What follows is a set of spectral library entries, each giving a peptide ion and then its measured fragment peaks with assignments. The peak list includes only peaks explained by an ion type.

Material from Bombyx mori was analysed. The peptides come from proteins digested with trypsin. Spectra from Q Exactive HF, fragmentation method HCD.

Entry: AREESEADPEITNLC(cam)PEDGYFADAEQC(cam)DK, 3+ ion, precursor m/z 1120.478
[
120.081 -> 8.3 [F immonium],
129.103 -> 19.6 [y1-18],
130.087 -> 5.4 [y1-17],
133.044 -> 12.1 [C(cam) immonium],
136.076 -> 14.5 [Y immonium],
147.113 -> 8.7 [y1],
199.109 -> 10.2 [internal PE-28],
216.099 -> 12.3 [internal TN],
227.104 -> 24.4 [internal PE],
329.183 -> 10.0 [internal ITN],
340.188 -> 6.0 [internal PEI],
342.131 -> 12.3 [internal DPE],
422.172 -> 11.6 [y3],
550.231 -> 11.7 [y4],
557.738 -> 6.6 [b10^2+],
614.281 -> 6.9 [b11^2+],
655.800 -> 7.4 [b12-18^2+],
664.805 -> 8.6 [b12^2+],
668.365 -> 6.3 [internal PEITNL],
679.274 -> 9.7 [y5],
702.308 -> 8.1 [b6],
712.821 -> 6.2 [b13-18^2+],
721.826 -> 7.5 [b13^2+],
750.312 -> 19.0 [y6],
773.346 -> 11.9 [b7],
778.369 -> 30.9 [b14^2+],
822.831 -> 29.1 [y14^2+],
849.875 -> 6.6 [b15-17^2+],
858.384 -> 22.0 [b15^2+],
865.339 -> 18.2 [y7],
888.373 -> 100.0 [b8],
902.847 -> 12.4 [y15^2+],
936.376 -> 21.8 [y8],
1066.936 -> 5.0 [y18^2+],
1067.433 -> 8.2 [y18^2+ iso1],
1083.445 -> 25.2 [y9],
1114.468 -> 38.3 [b10],
1227.552 -> 21.8 [b11],
1236.524 -> 7.9 [y21^2+],
1237.026 -> 13.8 [y21^2+ iso1],
1246.507 -> 5.6 [y10],
1303.529 -> 15.9 [y11],
1328.603 -> 7.9 [b12],
1418.555 -> 8.6 [y12],
1442.648 -> 8.9 [b13],
1555.731 -> 11.7 [b14],
1644.654 -> 41.5 [y14],
1715.762 -> 11.6 [b15],
1804.686 -> 9.4 [y15]
]
Est. probability: 0.99